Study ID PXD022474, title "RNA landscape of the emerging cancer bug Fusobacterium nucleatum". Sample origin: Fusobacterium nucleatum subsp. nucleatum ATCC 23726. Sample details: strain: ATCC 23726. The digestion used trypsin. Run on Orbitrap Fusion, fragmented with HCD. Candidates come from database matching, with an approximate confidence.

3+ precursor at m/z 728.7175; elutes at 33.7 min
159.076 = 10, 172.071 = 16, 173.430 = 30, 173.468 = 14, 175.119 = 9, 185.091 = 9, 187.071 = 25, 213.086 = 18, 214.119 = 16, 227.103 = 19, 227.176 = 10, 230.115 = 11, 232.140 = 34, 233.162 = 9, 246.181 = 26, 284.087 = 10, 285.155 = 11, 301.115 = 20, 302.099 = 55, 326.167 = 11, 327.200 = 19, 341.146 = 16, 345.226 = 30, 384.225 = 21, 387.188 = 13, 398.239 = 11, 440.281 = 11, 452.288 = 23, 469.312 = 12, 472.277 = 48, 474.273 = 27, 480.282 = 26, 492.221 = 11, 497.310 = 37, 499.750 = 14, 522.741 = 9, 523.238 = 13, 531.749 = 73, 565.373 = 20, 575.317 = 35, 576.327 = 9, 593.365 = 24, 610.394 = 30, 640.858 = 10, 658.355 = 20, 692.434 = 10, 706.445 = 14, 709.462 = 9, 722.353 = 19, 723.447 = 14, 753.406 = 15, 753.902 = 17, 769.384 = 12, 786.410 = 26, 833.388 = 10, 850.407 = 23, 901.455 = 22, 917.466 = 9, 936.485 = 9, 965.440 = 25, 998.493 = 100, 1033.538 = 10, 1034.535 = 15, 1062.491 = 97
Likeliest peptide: LGLNVLLVNGEPDQM(ox)TEIGR
Estimated confidence: firm
Next best: none close
Formula: C93H158N26O32S; Explained intensity: 66%; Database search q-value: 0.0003; Protein: N-acetyl sugar amidotransferase (HMPREF0397_1941, D5RFF6); Neutral mass: 2183.131 Da; Order not fixed by the main ion series: L1-N4, L7-E11
Fragment ions:
m/z 998.493: y9-64
m/z 1062.491: y9
m/z 531.749: y9^2+
m/z 497.310: b5
m/z 575.317: y5
m/z 232.140: y2
m/z 610.394: b6
m/z 345.226: y3
m/z 474.273: y4
m/z 786.410: y7-64
m/z 480.282: b5-17
m/z 187.071: int GE
m/z 965.440: y8
m/z 593.365: b6-17
m/z 850.407: y7
m/z 384.225: int GLNV
m/z 301.115: int NGE
m/z 658.355: y6-64
m/z 227.103: int EP
m/z 722.353: y6
m/z 213.086: int PD
m/z 214.119: int NV
m/z 172.071: int NG
m/z 341.146: int PDQ
m/z 499.750: y9-64^2+
m/z 706.445: b7-17
m/z 523.238: y9-17^2+
m/z 469.312: a5
m/z 398.239: b4
m/z 285.155: int GLN
m/z 833.388: y7-17
m/z 159.076: int GE-28
m/z 227.176: int LL
m/z 185.091: int PD-28
m/z 522.741: y9-18^2+
m/z 175.119: y1